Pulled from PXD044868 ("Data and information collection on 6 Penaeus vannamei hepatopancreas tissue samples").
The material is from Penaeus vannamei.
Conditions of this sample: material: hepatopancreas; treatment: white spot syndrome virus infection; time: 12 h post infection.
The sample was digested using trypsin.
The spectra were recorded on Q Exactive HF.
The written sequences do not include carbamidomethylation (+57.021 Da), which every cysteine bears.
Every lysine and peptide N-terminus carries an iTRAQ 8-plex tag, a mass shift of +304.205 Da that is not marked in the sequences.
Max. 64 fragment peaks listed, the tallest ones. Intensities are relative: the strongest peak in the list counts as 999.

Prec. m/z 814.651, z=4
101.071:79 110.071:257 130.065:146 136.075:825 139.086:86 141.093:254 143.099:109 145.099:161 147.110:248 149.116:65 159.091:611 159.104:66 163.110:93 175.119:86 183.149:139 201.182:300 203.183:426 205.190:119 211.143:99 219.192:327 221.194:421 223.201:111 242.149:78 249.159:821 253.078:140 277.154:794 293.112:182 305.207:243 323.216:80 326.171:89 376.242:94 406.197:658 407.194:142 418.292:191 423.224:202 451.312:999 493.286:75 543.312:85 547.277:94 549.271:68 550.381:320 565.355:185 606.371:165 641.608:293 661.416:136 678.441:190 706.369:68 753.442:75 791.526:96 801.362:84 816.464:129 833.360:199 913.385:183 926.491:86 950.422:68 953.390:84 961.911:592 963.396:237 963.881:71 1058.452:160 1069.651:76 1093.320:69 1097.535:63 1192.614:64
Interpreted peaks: 101.071 [immonium Q], 110.071 [immonium H], 136.075 [immonium Y], 159.091 [immonium W], 305.207 [tag ion], 451.312 [y1], 543.312 [b2], 550.381 [y2], 661.416 [y3-NH3], 678.441 [y3], 706.369 [b3], 791.526 [y4], 833.360 [b12++], 950.422 [b14++], 1058.452 [b16++]
Best match: THYGGPWGM[+15.9949]NEDYATDYWLQVK, good, 90%
PTMs: oxidation on M9
Intensity explained: 32%
Bond coverage: 9 of 21
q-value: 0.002
Organism: Penaeus vannamei
Precursor neutral mass: 3254.575 Da
Order not fixed by the main ion series: T1-H2, G4-D12, Y13-A14, T15-D16, Y17-W18